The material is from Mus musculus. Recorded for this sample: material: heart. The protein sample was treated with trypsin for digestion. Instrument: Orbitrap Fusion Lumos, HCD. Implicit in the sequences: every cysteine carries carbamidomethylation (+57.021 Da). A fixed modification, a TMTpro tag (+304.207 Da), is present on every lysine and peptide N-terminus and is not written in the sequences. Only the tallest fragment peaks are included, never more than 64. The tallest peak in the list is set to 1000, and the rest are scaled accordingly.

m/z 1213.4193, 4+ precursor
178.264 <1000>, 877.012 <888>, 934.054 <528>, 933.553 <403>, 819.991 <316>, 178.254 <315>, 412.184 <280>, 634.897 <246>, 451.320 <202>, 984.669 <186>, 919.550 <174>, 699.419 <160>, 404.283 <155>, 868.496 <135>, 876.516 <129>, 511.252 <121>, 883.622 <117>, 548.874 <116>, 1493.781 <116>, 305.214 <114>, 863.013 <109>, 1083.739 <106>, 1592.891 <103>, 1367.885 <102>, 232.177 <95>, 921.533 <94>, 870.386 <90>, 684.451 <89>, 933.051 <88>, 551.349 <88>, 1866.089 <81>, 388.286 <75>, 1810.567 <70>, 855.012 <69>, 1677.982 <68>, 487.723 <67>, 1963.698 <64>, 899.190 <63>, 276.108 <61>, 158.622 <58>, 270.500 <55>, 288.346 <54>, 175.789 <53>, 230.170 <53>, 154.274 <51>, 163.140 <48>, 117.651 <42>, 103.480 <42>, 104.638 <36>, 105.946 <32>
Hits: {"VFLKGDELQNIPGEQVTEEQFTDEQGNIVTKK": "90%"}
Modifications: only the fixed ones | Formula: C191[13C]28H353N45[15N]8O68 | Calculated monoisotopic mass: 4849.6496 Da | Bonds covered: 13 of 31 | Source protein: Isoform Mu7 of Ankyrin-1 (Ank1, Q02357-7) | Protein's organism: Mus musculus | Order taken from the database: L3-K4, G5-D6, L8-Q9, P12-Q25, G26-I28
Interpreted peaks: b10++ = 877.012, b11++ isotope = 934.054, b11++ = 933.553, b9++ = 819.991, internal PGEQ = 412.184, b6++ = 634.897, y1+ = 451.320, y3+ = 984.669, b7++ = 699.419, b1+ = 404.283, b10-NH3++ = 868.496, internal PGEQV = 511.252, y2+ = 883.622, b4++ = 548.874, cleaved tag = 305.214, y4+ = 1083.739, y7+ = 1367.885, y7++ = 684.451, b2+ = 551.349, b11+ = 1866.089